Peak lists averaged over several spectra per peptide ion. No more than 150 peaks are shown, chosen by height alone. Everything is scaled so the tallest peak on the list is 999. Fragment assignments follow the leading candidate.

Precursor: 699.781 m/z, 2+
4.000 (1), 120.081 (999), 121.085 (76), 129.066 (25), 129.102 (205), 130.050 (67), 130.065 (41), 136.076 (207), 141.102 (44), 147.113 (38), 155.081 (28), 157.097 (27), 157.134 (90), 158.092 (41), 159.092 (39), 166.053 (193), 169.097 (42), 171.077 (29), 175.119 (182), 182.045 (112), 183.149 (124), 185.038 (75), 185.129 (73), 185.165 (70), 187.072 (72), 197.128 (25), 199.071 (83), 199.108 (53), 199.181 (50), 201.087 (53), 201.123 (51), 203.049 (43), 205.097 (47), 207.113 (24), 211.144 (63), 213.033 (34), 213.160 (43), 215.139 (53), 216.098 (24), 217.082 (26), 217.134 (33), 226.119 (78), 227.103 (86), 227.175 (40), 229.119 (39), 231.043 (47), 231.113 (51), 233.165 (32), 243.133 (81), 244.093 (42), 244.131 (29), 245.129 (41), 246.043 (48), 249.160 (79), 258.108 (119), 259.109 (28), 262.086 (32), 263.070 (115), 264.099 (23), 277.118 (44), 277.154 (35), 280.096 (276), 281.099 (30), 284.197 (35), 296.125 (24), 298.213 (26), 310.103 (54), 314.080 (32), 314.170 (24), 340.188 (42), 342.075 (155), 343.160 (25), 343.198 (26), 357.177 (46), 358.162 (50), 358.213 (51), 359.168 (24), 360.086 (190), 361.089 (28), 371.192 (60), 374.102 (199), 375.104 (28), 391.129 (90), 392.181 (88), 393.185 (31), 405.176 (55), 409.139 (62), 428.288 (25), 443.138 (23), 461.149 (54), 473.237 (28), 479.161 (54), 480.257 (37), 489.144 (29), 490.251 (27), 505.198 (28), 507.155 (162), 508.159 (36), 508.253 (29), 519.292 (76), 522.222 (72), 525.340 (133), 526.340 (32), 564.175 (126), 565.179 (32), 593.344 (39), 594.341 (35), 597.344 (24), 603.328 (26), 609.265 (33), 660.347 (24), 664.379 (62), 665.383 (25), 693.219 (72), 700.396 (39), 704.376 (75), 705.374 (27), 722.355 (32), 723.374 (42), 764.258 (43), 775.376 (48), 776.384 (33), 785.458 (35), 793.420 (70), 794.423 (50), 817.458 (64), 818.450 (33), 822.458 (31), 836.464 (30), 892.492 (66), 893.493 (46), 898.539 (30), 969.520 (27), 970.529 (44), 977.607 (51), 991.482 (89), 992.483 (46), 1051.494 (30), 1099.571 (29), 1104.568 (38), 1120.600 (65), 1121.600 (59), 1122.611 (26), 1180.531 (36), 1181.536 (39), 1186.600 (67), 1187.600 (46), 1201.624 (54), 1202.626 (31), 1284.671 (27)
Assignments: {"120.081": "immonium F", "280.096": "y(2)", "166.053": "y(1)", "360.086": "b(3)", "507.155": "b(4)", "342.075": "b(3)-18", "564.175": "b(5)", "258.108": "internal-GEA", "263.070": "y(2)-17", "391.129": "y(3)-18", "121.085": "immonium F iso1", "693.219": "b(6)", "522.222": "y(4)", "409.139": "y(3)", "371.192": "internal-GEAI", "405.176": "internal-FGEA", "479.161": "a(4)", "231.043": "b(2)", "357.177": "internal-IEN", "203.049": "a(2)", "764.258": "b(7)", "508.159": "b(4) iso1", "213.033": "b(2)-18", "262.086": "y(2)-18", "565.179": "b(5) iso1", "281.099": "y(2) iso1", "489.144": "b(4)-18", "361.089": "b(3) iso1", "505.198": "y(4)-17", "259.109": "internal-GEA iso1", "298.213": "internal-AII", "314.170": "internal-EAI", "216.098": "y(2)-64"}
Sequence: C(pyrocam)SEFGEAIIENM(ox)
Match confidence: 99%
Mods: cyclised carbamidomethylation on C1 and oxidation on M12 | Monoisotopic mass: 1397.5479 Da | Matched intensity: 36% | Order not shown by the fragments: C1-S2

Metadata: This sample is of Escherichia coli origin. Fragment ions were generated by HCD.